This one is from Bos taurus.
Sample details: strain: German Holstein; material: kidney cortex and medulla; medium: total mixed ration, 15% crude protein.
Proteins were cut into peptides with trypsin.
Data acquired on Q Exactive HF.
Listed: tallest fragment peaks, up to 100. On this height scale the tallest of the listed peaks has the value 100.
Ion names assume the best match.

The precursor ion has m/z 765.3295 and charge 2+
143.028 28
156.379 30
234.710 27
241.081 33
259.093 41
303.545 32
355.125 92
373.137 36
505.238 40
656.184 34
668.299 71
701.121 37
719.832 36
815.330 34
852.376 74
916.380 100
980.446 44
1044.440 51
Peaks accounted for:
y7: 916.380
b3-H2O: 355.125
y5: 668.299
y8: 1044.440
y8-CH4SO: 980.446
b2: 259.093
y4: 505.238
b3: 373.137
y6: 815.330
b2-H2O: 241.081
Top hit: EENLQTM[+15.9949]YSQDR [99%]
PTMs: oxidation on M7
Formula: C61H96N18O26S
Calculated mass: 1528.6464 Da
Precursor error: -1.3 ppm
Intensity explained: 64%
Species: Bos taurus